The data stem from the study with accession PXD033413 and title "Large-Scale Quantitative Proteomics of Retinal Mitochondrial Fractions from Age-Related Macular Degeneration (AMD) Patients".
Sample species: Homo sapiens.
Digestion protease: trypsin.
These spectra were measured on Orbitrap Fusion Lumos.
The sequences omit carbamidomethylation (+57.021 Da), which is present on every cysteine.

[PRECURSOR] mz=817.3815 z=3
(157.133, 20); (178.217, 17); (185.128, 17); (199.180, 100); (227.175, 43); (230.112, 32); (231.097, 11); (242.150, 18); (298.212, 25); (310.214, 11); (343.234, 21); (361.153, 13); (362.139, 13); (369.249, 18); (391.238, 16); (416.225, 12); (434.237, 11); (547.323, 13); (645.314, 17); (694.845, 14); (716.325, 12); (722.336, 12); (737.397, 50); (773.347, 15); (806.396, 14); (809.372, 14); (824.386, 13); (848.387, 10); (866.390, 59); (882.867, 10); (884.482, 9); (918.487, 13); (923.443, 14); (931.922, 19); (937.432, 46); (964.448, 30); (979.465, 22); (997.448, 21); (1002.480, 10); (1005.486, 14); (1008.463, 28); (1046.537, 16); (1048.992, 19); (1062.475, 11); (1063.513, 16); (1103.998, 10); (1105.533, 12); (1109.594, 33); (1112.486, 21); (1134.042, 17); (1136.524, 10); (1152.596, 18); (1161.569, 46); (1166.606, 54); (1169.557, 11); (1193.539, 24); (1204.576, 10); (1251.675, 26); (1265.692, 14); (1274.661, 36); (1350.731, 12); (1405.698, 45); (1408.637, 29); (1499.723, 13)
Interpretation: LLTEMVMSHSQGGAAAGSSEDLMK (confident)
Mods: none; Elemental formula: C100H168N28O37S3; Calculated monoisotopic mass: 2449.1287 Da; Error: -2.5 ppm; Intensity explained: 36%; Backbone bonds with an ion: 13 of 23; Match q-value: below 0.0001; Order taken from the database: T3-E4, V6-S8, S10-Q11, G13-A14, S19-D21, L22-K24
Annotation: 199.180 a2, 227.175 b2, 310.214 b3-H2O, 362.139 internal-TEM, 391.238 y3, 722.336 y6, 773.347 y16^2+, 809.372 y7, 848.387 y8-H2O, 866.390 y8, 931.922 y19^2+, 937.432 y9, 997.448 y20^2+, 1008.463 y10, 1062.475 y11-NH3, 1112.486 y22^2+, 1136.524 y12, 1193.539 y13, 1408.637 y15
Probable co-eluting peptide: TQMLDQEELLASTR (2+), giving 230.112 b2, 361.153 b3, 434.237 y4, 547.323 y5, 918.487 y8, 1161.569 y10, 1274.661 y11, 1405.698 y12